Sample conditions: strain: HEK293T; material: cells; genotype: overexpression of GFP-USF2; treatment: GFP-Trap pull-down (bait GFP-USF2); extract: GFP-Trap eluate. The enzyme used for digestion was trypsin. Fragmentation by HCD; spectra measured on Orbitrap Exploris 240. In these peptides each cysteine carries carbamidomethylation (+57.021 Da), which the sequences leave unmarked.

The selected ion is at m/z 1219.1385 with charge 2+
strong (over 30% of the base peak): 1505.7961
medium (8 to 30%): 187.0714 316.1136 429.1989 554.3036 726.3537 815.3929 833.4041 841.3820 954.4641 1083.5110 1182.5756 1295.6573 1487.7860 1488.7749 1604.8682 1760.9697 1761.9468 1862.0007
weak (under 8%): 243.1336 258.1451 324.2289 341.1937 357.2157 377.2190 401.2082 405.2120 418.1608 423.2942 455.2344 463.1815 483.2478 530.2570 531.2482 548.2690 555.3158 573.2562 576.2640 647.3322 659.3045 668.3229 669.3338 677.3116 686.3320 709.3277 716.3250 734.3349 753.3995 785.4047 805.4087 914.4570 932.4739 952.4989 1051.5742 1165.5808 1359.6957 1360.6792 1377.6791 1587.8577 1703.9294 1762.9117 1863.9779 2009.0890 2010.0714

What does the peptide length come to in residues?
It contains 23 residues.

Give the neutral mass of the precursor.
By the relation M = (m/z − 1.00728) × 2, M is 2436.262 Da.

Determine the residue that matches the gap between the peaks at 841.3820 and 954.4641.
Difference 113.0821, in line with leucine or isoleucine (L/I) (residue mass 113.0841).

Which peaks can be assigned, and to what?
{"b2": 187.0714, "int(EL)": 243.1336, "int(TGV)": 258.1451, "b3": 316.1136, "int(PIL)": 324.2289, "y3": 341.1937, "int(TGVV)": 357.2157, "int(FTGV)": 405.2120, "int(VPIL)": 423.2942, "b4": 429.1989, "y4": 455.2344, "a5": 548.2690, "y5": 554.3036, "b5": 576.2640, "b6-H2O": 659.3045, "y6": 669.3338, "b6": 677.3116, "y7-NH3": 709.3277, "b7-H2O": 716.3250, "y7": 726.3537, "b7": 734.3349, "y14++": 753.3995, "a8": 805.4087, "b8-H2O": 815.3929, "b8": 833.4041, "y8": 841.3820, "b9-H2O": 914.4570, "b9": 932.4739, "y9": 954.4641, "y10": 1083.5110, "y11": 1182.5756, "y12": 1295.6573, "y14-H2O": 1487.7860, "y14-NH3": 1488.7749, "y14": 1505.7961, "y15": 1604.8682, "y16": 1703.9294, "y17": 1760.9697, "y18": 1862.0007, "y19": 2009.0890}

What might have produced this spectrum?
GEELFTGVVPILVELDGDVNGHK
Estimated confidence: very high, 99%
Also possible: none in contention

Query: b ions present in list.
b2, b3, b4, b5, b6, b7, b8 and b9.

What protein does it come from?
Green fluorescent protein (GFP, P42212, Aequorea victoria), residues 4 to 26.

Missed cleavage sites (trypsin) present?
No.

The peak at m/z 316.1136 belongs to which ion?
m/z 316.1136 represents b3, namely the first 3 residues (GEE), charge 1+.